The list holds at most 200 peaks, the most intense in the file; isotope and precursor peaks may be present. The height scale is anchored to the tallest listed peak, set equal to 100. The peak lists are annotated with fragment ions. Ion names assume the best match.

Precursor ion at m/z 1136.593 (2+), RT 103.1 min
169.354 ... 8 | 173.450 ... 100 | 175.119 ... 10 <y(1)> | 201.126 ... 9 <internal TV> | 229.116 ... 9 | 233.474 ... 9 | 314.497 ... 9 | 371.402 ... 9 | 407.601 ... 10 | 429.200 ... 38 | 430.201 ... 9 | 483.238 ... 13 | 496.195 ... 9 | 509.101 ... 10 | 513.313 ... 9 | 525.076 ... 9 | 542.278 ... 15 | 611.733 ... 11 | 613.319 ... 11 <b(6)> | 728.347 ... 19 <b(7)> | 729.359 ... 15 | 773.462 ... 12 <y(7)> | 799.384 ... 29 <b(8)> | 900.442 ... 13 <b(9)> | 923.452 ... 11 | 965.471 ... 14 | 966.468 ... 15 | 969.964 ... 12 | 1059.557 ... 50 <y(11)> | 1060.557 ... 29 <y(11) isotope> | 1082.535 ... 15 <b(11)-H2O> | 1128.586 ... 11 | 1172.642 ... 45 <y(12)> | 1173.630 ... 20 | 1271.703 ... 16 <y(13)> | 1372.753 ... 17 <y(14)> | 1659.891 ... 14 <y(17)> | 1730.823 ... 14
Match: (fo)-AVAELTDATTVIGGGDSVNAVKR, probability 0.25; else AVAELT(fo)DATTVIGGGDSVNAVKR, probability 0.05
Localization is not certain.

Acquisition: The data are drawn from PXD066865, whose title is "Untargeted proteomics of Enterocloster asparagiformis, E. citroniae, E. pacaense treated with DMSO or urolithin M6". Sample details: material: cell lysate; treatment: vehicle (DMSO); time: 4 h. Proteins were digested with trypsin. Instrument | Orbitrap Fusion.